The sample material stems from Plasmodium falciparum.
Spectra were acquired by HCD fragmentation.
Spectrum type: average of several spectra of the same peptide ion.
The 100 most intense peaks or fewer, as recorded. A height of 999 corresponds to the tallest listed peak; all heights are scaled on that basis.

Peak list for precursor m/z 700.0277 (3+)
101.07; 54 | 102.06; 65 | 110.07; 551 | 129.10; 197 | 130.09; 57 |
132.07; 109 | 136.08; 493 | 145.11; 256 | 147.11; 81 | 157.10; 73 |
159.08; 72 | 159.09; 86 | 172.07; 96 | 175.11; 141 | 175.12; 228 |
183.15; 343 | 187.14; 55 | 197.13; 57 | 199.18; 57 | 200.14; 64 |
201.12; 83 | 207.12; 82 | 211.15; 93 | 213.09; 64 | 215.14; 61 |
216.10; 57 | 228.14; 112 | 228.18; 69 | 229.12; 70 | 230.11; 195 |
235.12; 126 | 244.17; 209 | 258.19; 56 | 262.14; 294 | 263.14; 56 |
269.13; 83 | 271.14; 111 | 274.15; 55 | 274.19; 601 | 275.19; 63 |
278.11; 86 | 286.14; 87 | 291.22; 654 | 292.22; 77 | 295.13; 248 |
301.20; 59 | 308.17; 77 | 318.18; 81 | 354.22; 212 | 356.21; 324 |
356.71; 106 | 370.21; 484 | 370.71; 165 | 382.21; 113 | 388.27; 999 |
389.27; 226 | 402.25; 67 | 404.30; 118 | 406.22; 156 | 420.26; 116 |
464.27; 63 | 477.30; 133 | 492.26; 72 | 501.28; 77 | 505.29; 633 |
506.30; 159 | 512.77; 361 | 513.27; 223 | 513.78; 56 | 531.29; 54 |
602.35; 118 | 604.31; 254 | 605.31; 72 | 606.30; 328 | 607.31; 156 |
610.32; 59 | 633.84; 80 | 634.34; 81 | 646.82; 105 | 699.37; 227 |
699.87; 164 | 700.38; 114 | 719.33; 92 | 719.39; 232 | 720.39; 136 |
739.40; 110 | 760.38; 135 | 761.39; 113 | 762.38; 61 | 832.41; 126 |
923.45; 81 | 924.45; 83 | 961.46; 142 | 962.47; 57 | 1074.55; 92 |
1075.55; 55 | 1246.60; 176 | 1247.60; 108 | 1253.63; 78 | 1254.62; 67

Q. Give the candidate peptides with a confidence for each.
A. (itraq4)-FNVPHIGDIEIDSQDVR 0.99

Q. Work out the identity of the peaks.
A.
ion	m/z
y1+	175.12
y2+	274.19
y5+	604.31
y6+	719.33
y7+	832.41
y8+	961.46
y9+	1074.55
y11+	1246.60
b2+	406.22
b3+	505.29
b4+	602.35
b5+	739.40
b5++	370.21
b8++	512.77
b10++	633.84
a3+	477.30
internal IGD	286.14
internal HIG	308.17
imm Q	101.07
imm E	102.06
imm H	110.07
tag ion	145.11
y2+ isotope	275.19
b5++ isotope	370.71
b3+ isotope	506.30
b8++ isotope	513.27
b8++ 2nd isotope	513.78
y5+ isotope	605.31
b10++ isotope	634.34
y8+ isotope	962.47
y9+ isotope	1075.55
y11+ isotope	1247.60

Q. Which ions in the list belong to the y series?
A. y1, y2, y5, y6, y7, y8, y9 and y11.

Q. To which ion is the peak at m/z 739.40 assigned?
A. The signal at m/z 739.40 is annotated b5+: the first 5 residues (FNVPH), charge 1+.

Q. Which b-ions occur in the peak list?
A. b2, b3, b4, b5, b8 and b10.